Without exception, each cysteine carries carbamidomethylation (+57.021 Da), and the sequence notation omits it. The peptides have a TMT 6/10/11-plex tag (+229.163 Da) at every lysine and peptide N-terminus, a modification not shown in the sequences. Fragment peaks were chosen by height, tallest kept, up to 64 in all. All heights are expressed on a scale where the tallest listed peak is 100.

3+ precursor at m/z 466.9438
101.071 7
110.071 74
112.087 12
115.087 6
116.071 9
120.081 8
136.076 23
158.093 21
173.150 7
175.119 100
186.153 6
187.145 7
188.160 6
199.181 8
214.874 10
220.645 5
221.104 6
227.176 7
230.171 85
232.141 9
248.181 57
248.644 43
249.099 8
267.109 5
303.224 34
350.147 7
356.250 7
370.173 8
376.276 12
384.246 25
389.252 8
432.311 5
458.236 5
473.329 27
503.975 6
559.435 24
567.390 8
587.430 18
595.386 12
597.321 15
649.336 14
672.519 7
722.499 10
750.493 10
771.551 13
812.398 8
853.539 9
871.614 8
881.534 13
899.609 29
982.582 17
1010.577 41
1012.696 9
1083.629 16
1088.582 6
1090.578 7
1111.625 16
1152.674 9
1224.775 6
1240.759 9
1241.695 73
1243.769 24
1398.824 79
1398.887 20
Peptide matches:
1) KYMETLR: 99%
Error: -0.8 ppm; Explained intensity: 44%; Bonds covered: 6 of 6; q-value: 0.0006; From protein: Deoxynucleotidyltransferase terminal-interacting protein 1 (DNTTIP1, Q9H147); Taxon: Homo sapiens; Neutral mass: 1397.810 Da; Order not shown by the fragments: none
Identified fragments: 112.087 (immonium R-NH3), 136.076 (immonium Y), 158.093 (y1-NH3), 175.119 (y1), 230.171 (cleaved tag), 389.252 (y3), 559.435 (a1), 587.430 (b1), 649.336 (y5), 722.499 (a2), 750.493 (b2), 812.398 (y6), 853.539 (a3), 881.534 (b3), 982.582 (a4), 1010.577 (b4), 1083.629 (a5), 1111.625 (b5), 1398.824 (precursor)

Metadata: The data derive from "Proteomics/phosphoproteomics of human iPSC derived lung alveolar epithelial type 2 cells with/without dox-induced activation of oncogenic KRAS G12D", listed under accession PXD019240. The material is from Homo sapiens. The sample: strain: iPSC line with NKX2-1 GFP and SFTPC tdTomato reporters; material: iPSC-derived alveolar epithelial type 2 cells; genotype: doxycycline-inducible KRAS G12D in AAVS1; extract: whole proteome; tmt mix: doxycycline vs vehicle. Digestion: trypsin. Measurements were performed with Q Exactive HF-X as the instrument. These are deconvoluted peaks, so an ion of higher charge, the precursor included, can appear at its 1+ m/z.